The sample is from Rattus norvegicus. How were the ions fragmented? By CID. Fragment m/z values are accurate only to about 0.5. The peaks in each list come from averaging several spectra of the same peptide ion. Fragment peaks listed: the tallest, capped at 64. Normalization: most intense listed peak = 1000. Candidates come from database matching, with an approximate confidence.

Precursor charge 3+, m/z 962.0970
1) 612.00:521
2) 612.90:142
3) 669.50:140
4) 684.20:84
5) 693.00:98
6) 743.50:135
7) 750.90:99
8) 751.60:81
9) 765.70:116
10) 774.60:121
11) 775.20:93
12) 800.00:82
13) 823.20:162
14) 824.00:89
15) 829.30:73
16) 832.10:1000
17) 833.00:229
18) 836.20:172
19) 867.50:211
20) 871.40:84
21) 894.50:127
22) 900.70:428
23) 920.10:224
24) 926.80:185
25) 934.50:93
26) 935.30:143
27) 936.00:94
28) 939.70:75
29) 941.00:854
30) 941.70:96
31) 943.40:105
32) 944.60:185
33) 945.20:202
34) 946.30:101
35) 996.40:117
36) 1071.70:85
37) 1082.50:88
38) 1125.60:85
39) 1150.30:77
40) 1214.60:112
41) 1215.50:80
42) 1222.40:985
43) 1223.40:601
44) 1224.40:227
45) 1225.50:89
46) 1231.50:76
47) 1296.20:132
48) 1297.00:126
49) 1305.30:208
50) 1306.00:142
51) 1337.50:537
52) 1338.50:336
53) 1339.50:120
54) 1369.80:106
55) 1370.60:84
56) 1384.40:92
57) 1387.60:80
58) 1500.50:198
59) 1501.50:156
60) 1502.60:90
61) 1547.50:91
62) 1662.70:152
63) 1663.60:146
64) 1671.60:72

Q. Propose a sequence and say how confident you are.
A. M(+15.99)KPEGAIQNNDGLYDPEC(+57.02)DEQGLFK 99%

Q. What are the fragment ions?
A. 612.00 -> y10++; 693.00 -> b13++; 750.90 -> y12++; 774.60 -> b14++; 832.10 -> b15++; 836.20 -> y7 or y14++; 871.40 -> b8 or b16-H2O++; 936.00 -> b17-H2O++; 996.40 -> y8; 1082.50 -> b19++; 1222.40 -> y10; 1223.40 -> y10 isotope; 1296.20 -> b23++ or y23-H2O++; 1305.30 -> y23++; 1337.50 -> y11; 1338.50 -> y11 isotope; 1369.80 -> b24++; 1384.40 -> b13; 1500.50 -> y12; 1501.50 -> y12 isotope; 1547.50 -> b14; 1662.70 -> b15; 1663.60 -> b15 isotope